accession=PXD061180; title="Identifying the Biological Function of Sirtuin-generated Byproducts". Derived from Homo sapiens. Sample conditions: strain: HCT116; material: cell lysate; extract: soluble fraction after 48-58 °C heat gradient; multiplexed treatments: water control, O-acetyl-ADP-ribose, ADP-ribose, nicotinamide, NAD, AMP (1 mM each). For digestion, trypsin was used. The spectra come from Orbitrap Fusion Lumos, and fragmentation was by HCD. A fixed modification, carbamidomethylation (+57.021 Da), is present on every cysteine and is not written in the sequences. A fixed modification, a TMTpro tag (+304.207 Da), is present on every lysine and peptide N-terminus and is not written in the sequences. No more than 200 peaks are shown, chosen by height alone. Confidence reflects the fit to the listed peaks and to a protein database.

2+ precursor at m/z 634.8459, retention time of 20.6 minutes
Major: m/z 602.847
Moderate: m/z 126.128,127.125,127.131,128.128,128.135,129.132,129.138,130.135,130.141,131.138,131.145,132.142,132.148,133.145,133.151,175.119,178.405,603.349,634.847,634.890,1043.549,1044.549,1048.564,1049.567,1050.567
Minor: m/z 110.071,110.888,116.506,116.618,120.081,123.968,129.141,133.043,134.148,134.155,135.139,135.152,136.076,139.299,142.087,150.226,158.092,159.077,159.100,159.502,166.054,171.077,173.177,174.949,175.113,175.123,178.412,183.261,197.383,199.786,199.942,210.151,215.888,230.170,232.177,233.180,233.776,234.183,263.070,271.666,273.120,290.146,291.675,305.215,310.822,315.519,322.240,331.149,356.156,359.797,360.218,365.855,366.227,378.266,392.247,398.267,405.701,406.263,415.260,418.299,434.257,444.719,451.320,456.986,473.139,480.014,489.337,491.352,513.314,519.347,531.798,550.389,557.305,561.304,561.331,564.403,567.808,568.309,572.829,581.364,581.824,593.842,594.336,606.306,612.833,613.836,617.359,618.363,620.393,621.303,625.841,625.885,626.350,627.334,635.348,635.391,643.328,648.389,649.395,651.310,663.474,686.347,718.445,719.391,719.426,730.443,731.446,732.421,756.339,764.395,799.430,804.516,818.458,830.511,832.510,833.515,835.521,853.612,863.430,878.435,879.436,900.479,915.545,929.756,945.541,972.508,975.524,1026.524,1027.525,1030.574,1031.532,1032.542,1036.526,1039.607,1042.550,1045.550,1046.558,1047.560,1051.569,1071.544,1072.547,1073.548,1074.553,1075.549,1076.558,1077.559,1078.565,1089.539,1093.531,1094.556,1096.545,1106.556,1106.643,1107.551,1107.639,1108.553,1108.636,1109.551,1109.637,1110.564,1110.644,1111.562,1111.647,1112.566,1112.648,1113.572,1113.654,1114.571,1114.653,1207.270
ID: TIEALM[+15.9949]DR (probable, 90%)
Precursor mass error: +0.4 ppm | Backbone bonds with an ion: 7 of 7 | Precursor neutral mass: 1267.677 Da | Residues the ladder does not order: none
Peak identities: 126.13 reporter ion | 127.13 reporter ion | 127.13 reporter ion | 128.13 reporter ion | 128.14 reporter ion | 129.13 reporter ion | 129.14 reporter ion | 129.14 reporter ion | 130.14 reporter ion | 130.14 reporter ion | 131.14 reporter ion | 131.15 reporter ion | 132.14 reporter ion | 132.15 reporter ion | 133.15 reporter ion | 133.15 reporter ion | 134.15 reporter ion | 134.16 reporter ion | 135.15 reporter ion | 158.09 y1-NH3 | 175.12 y1 | 273.12 y2-NH3 | 290.15 y2 | 305.22 cleaved tag | 378.27 a1 | 406.26 b1 | 491.35 a2 | 519.35 b2 | 557.31 y5-CH4SO | 602.85 precursor-CH4SO++ | 603.35 precursor-CH4SO++ isotope | 620.39 a3 | 621.30 y5 | 625.84 precursor-H2O++ | 634.85 precursor++ | 635.35 precursor++ isotope | 648.39 b3 | 649.40 b3 isotope | 686.35 y6-CH4SO | 719.43 b4 | 799.43 y7-CH4SO | 804.52 a5 | 832.51 b5 | 833.52 b5 isotope | 863.43 y7 | 915.55 b6-CH4SO | 1030.57 b7-CH4SO | 1076.56 b7-H2O | 1077.56 b7-H2O isotope | 1078.57 b7-H2O 2nd isotope